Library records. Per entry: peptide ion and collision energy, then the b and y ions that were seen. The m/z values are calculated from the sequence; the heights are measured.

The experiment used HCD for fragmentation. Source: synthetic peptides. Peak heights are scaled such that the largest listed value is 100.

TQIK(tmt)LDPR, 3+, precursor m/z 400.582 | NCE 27
Masse 272.172 Int. 100 <y2>
Masse 230.114 Int. 23 <b2>
Masse 700.456 Int. 11 <b4>
Masse 485.816 Int. 10 <y6^2>
Masse 175.119 Int. 5 <y1>
Masse 350.731 Int. 4 <b4^2>
Masse 429.274 Int. 4 <y5^2>
Masse 500.283 Int. 3 <y4>
Masse 343.198 Int. 1 <b3>
Masse 549.845 Int. 1 <y7^2>

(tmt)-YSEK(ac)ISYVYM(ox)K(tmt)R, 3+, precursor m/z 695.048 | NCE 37
Masse 779.414 Int. 100 <b4>
Masse 175.119 Int. 83 <y1>
Masse 393.234 Int. 68 <b1>
Masse 390.210 Int. 51 <b4^2>
Masse 609.308 Int. 50 <b3>
Masse 892.498 Int. 41 <b5>
Masse 979.530 Int. 37 <b6>
Masse 266.692 Int. 32 <y2^2>
Masse 490.269 Int. 32 <b6^2>
Masse 1241.661 Int. 25 <b8>
Masse 480.266 Int. 24 <b2>
Masse 446.753 Int. 20 <b5^2>
Masse 1142.593 Int. 17 <b7>
Masse 845.955 Int. 10 <y11^2>
Masse 532.377 Int. 9 <y2>
Masse 596.323 Int. 7 <y7^2>
Masse 955.013 Int. 6 <b11^2>
Masse 340.210 Int. 5 <y3^2>
Masse 421.741 Int. 5 <y4^2>
Masse 1191.639 Int. 5 <y7>
Masse 737.918 Int. 4 <y9^2>
Masse 842.476 Int. 4 <y4>
Masse 471.276 Int. 3 <y5^2>
Masse 552.807 Int. 3 <y6^2>
Masse 571.800 Int. 3 <b7^2>
Masse 652.865 Int. 3 <y8^2>
Masse 679.412 Int. 3 <y3>
Masse 941.544 Int. 3 <y5>
Masse 1404.725 Int. 3 <b9>

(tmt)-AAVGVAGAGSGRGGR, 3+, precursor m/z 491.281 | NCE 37
Masse 528.334 Int. 100 <b4>
Masse 627.403 Int. 45 <b5>
Masse 586.318 Int. 30 <y14^2>
Masse 501.265 Int. 27 <y12^2>
Masse 372.244 Int. 24 <b2>
Masse 423.220 Int. 24 <y10^2>
Masse 301.207 Int. 20 <b1>
Masse 550.800 Int. 18 <y13^2>
Masse 175.119 Int. 16 <y1>
Masse 471.313 Int. 16 <b3>
Masse 289.162 Int. 15 <y3>
Masse 387.702 Int. 15 <y9^2>
Masse 649.362 Int. 14 <b14^2>
Masse 755.461 Int. 13 <b7>
Masse 698.440 Int. 9 <b6>
Masse 323.673 Int. 8 <y7^2>
Masse 359.191 Int. 8 <y8^2>
Masse 646.338 Int. 8 <y7>
Masse 845.434 Int. 8 <y10>
Masse 472.755 Int. 7 <y11^2>
Masse 774.397 Int. 6 <y9>
Masse 295.162 Int. 5 <y6^2>
Masse 251.646 Int. 4 <y5^2>
Masse 592.341 Int. 4 <b12^2>
Masse 232.140 Int. 2 <y2>
Masse 589.316 Int. 2 <y6>
Masse 717.375 Int. 2 <y8>
Masse 826.498 Int. 2 <b8>
Masse 223.135 Int. 1 <y4^2>
Masse 620.852 Int. 1 <b13^2>
Masse 944.502 Int. 1 <y11>

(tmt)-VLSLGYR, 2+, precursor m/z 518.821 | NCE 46
Masse 175.119 Int. 100 <y1>
Masse 529.355 Int. 96 <b3>
Masse 329.239 Int. 72 <b1>
Masse 442.323 Int. 60 <b2>
Masse 699.460 Int. 34 <b5>
Masse 708.404 Int. 25 <y6>
Masse 642.439 Int. 18 <b4>
Masse 595.320 Int. 17 <y5>
Masse 508.288 Int. 12 <y4>
Masse 395.204 Int. 11 <y3>
Masse 338.182 Int. 8 <y2>

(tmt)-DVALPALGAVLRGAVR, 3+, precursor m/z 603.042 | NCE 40
Masse 628.387 Int. 100 <b4>
Masse 515.303 Int. 75 <b3>
Masse 175.119 Int. 52 <y1>
Masse 590.370 Int. 43 <y12^2>
Masse 345.197 Int. 34 <b1>
Masse 731.964 Int. 34 <y15^2>
Masse 796.477 Int. 34 <b6>
Masse 444.266 Int. 25 <b2>
Masse 1179.732 Int. 20 <y12>
Masse 402.246 Int. 16 <y4>
Masse 682.430 Int. 15 <y14^2>
Masse 646.912 Int. 11 <y13^2>
Masse 767.469 Int. 11 <b14^2>
Masse 817.004 Int. 10 <b15^2>
Masse 898.558 Int. 8 <y9>
Masse 725.440 Int. 7 <b5>
Masse 385.753 Int. 3 <y7^2>
Masse 449.783 Int. 3 <y9^2>
Masse 506.325 Int. 3 <y10^2>
Masse 703.440 Int. 3 <b12^2>
Masse 909.561 Int. 3 <b7>
Masse 966.582 Int. 3 <b8>
Masse 1011.642 Int. 3 <y10>
Masse 1037.619 Int. 3 <b9>
Masse 1082.679 Int. 3 <y11>
Masse 274.187 Int. 2 <y2>
Masse 336.219 Int. 2 <y6^2>
Masse 421.272 Int. 2 <y8^2>
Masse 541.843 Int. 2 <y11^2>
Masse 558.347 Int. 2 <y5>
Masse 671.431 Int. 2 <y6>
Masse 841.537 Int. 2 <y8>

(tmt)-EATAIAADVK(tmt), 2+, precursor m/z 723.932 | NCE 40
Masse 359.213 Int. 100 <b1>
Masse 376.276 Int. 91 <y1>
Masse 475.344 Int. 79 <y2>
Masse 430.250 Int. 74 <b2>
Masse 602.335 Int. 55 <b4>
Masse 531.298 Int. 40 <b3>
Masse 590.371 Int. 17 <y3>
Masse 732.445 Int. 17 <y5>
Masse 661.408 Int. 12 <y4>
Masse 786.456 Int. 12 <b6>
Masse 972.520 Int. 9 <b8>
Masse 845.529 Int. 7 <y6>
Masse 857.493 Int. 4 <b7>

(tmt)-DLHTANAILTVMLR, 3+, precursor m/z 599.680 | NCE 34
Masse 476.756 Int. 100 <b7^2>
Masse 441.238 Int. 77 <b6^2>
Masse 732.444 Int. 51 <y6>
Masse 348.698 Int. 41 <b4^2>
Masse 619.360 Int. 35 <y5>
Masse 298.174 Int. 31 <b3^2>
Masse 458.281 Int. 22 <b2>
Masse 384.216 Int. 19 <b5^2>
Masse 845.528 Int. 18 <y7>
Masse 345.197 Int. 16 <b1>
Masse 595.340 Int. 16 <b3>
Masse 1030.608 Int. 13 <y9>
Masse 175.119 Int. 12 <y1>
Masse 419.243 Int. 12 <y3>
Masse 518.312 Int. 10 <y4>
Masse 533.298 Int. 8 <b8^2>
Masse 916.565 Int. 8 <y8>
Masse 1101.645 Int. 6 <y10>
Masse 288.203 Int. 3 <y2>
Masse 696.388 Int. 3 <b4>
Masse 589.840 Int. 2 <b9^2>
Masse 767.425 Int. 2 <b5>
Masse 952.505 Int. 2 <b7>
Masse 1202.693 Int. 2 <y11>
Masse 881.468 Int. 1 <b6>

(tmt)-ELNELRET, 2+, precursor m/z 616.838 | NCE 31
Masse 715.382 Int. 100 <b4>
Masse 586.340 Int. 83 <b3>
Masse 518.293 Int. 75 <y4>
Masse 492.787 Int. 55 <b6^2>
Masse 557.309 Int. 42 <b7^2>
Masse 359.213 Int. 22 <b1>
Masse 828.466 Int. 21 <b5>
Masse 874.463 Int. 20 <y7>
Masse 472.297 Int. 12 <b2>
Masse 761.379 Int. 8 <y6>
Masse 120.066 Int. 4 <y1>
Masse 405.209 Int. 4 <y3>
Masse 647.336 Int. 4 <y5>
Masse 249.108 Int. 3 <y2>

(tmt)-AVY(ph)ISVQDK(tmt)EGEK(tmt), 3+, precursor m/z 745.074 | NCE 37
Masse 524.824 Int. 100 <y5^2>
Masse 376.276 Int. 68 <y1>
Masse 739.417 Int. 62 <y9^2>
Masse 301.207 Int. 46 <b1>
Masse 562.340 Int. 31 <y3>
Masse 400.276 Int. 25 <b2>
Masse 646.367 Int. 20 <y7^2>
Masse 1185.575 Int. 20 <b8>
Masse 643.305 Int. 19 <b3>
Masse 691.382 Int. 16 <y4>
Masse 582.337 Int. 14 <y6^2>
Masse 695.901 Int. 14 <y8^2>
Masse 505.318 Int. 12 <y2>
Masse 756.389 Int. 11 <b4>
Masse 795.959 Int. 11 <y10^2>
Masse 836.442 Int. 10 <b10^2>
Masse 917.474 Int. 9 <y11^2>
Masse 967.008 Int. 9 <y12^2>
Masse 843.422 Int. 6 <b5>
Masse 942.490 Int. 6 <b6>

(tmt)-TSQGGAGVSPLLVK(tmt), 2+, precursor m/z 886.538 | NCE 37
Masse 376.276 Int. 100 <y1>
Masse 798.565 Int. 62 <y5>
Masse 974.510 Int. 61 <b9>
Masse 887.478 Int. 57 <b8>
Masse 475.344 Int. 52 <y2>
Masse 788.410 Int. 50 <b7>
Masse 885.597 Int. 43 <y6>
Masse 588.428 Int. 35 <y3>
Masse 331.218 Int. 30 <b1>
Masse 731.389 Int. 30 <b6>
Masse 546.308 Int. 29 <b3>
Masse 1184.647 Int. 28 <b11>
Masse 660.351 Int. 24 <b5>
Masse 1297.731 Int. 24 <b12>
Masse 418.250 Int. 22 <b2>
Masse 603.330 Int. 17 <b4>
Masse 1041.687 Int. 16 <y8>
Masse 1396.800 Int. 15 <b13>
Masse 1226.767 Int. 14 <y11>
Masse 1441.858 Int. 8 <y13>
Masse 1112.724 Int. 6 <y9>
Masse 1169.745 Int. 6 <y10>
Masse 701.512 Int. 5 <y4>
Masse 984.665 Int. 5 <y7>
Masse 1071.563 Int. 3 <b10>
Masse 1354.826 Int. 3 <y12>

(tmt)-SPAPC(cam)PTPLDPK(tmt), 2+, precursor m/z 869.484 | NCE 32
Masse 473.328 Int. 100 <y2>
Masse 1265.640 Int. 21 <b10>
Masse 485.292 Int. 16 <b3>
Masse 317.202 Int. 13 <b1>
Masse 798.492 Int. 7 <y5>
Masse 742.376 Int. 6 <b5>
Masse 627.342 Int. 5 <y9^2>
Masse 996.593 Int. 5 <y7>
Masse 711.387 Int. 4 <y11^2>
Masse 940.476 Int. 4 <b7>
Masse 376.276 Int. 3 <y1>
Masse 588.355 Int. 3 <y3>
Masse 1253.676 Int. 3 <y9>
Masse 1421.766 Int. 2 <y11>
Masse 498.800 Int. 1 <y7^2>
Masse 1150.613 Int. 1 <b9>

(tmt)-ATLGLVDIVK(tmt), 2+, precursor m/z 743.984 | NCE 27
Masse 588.428 Int. 100 <y3>
Masse 899.540 Int. 74 <b7>
Masse 376.276 Int. 51 <y1>
Masse 703.455 Int. 43 <y4>
Masse 972.629 Int. 39 <y7>
Masse 784.513 Int. 37 <b6>
Masse 515.339 Int. 36 <b3>
Masse 685.445 Int. 33 <b5>
Masse 802.524 Int. 27 <y5>
Masse 301.207 Int. 26 <b1>
Masse 402.255 Int. 23 <b2>
Masse 1111.692 Int. 22 <b9>
Masse 475.344 Int. 21 <y2>
Masse 1186.761 Int. 18 <y9>
Masse 1012.624 Int. 17 <b8>
Masse 1085.713 Int. 12 <y8>
Masse 572.361 Int. 9 <b4>
Masse 915.608 Int. 9 <y6>

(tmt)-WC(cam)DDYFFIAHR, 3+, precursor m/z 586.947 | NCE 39
Masse 806.334 Int. 100 <b4>
Masse 643.367 Int. 57 <y5>
Masse 496.299 Int. 46 <y4>
Masse 383.215 Int. 44 <y3>
Masse 175.119 Int. 33 <y1>
Masse 969.397 Int. 27 <b5>
Masse 790.436 Int. 20 <y6>
Masse 691.307 Int. 16 <b3>
Masse 416.250 Int. 13 <b1>
Masse 576.280 Int. 12 <b2>
Masse 312.178 Int. 11 <y2>
Masse 1116.466 Int. 7 <b6>
Masse 322.187 Int. 5 <y5^2>
Masse 156.593 Int. 2 <y2^2>
Masse 192.111 Int. 2 <y3^2>
Masse 248.653 Int. 2 <y4^2>
Masse 953.499 Int. 2 <y7>
Masse 1263.534 Int. 2 <b7>
Masse 395.722 Int. 1 <y6^2>

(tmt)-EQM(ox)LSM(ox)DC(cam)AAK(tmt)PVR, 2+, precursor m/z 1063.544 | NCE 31
Masse 1030.603 Int. 100 <y7>
Masse 371.240 Int. 39 <y3>
Masse 1096.485 Int. 28 <b7>
Masse 359.213 Int. 23 <b1>
Masse 175.119 Int. 22 <y1>
Masse 487.271 Int. 20 <b2>
Masse 1145.630 Int. 13 <y8>
Masse 1379.697 Int. 13 <y10>
Masse 728.498 Int. 11 <y4>
Masse 747.391 Int. 11 <b4>
Masse 884.441 Int. 9 <y13^2>
Masse 1292.665 Int. 8 <y9>
Masse 634.307 Int. 7 <b3>
Masse 799.535 Int. 7 <y5>
Masse 834.423 Int. 7 <b5>
Masse 870.572 Int. 7 <y6>
Masse 976.488 Int. 5 <b13^2>
Masse 515.805 Int. 4 <y7^2>